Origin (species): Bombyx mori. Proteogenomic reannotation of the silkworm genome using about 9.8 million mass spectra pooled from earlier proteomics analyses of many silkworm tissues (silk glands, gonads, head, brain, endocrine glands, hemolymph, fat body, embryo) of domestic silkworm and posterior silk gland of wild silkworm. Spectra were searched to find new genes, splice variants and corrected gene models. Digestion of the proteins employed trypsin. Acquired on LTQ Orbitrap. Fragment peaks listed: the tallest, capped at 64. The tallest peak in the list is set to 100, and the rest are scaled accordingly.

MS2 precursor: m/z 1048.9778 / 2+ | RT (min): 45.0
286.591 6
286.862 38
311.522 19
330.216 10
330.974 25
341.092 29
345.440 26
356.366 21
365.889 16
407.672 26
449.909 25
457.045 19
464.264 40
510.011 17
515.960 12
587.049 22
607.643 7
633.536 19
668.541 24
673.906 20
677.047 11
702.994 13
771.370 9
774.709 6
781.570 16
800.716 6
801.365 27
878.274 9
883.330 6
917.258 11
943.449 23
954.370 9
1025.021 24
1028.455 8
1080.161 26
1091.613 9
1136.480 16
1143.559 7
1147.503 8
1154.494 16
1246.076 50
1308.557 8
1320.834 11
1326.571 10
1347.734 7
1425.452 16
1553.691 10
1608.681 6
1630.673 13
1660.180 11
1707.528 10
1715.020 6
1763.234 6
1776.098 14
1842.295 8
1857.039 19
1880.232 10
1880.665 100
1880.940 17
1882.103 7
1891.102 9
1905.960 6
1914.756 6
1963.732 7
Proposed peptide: DLDHSDAEASITAGGIGFSYA - high, 85%
Modified residues: none
Chemical formula: C90H133N23O35
Mass error: +3.6 ppm
Explained intensity: 11%
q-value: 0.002
From protein: Salivary secreted peptide (100500745, C1PIJ1)
Location: 70-90
Protein's organism: Bombyx mori
Neutral mass: 2095.941 Da
Termini: one end was not made by the enzyme
Order taken from the database: D1-E8, S10-I11, T12-A13, G14-I16, G17-A21
Fragment ions: y8 = 771.370 | y10 = 943.449 | y12 = 1143.559 | b8 = 883.330 | b9 = 954.370 | b11 = 1154.494 | b13 = 1326.571 | b16 = 1553.691 | b11-H2O = 1136.480 | b13-H2O = 1308.557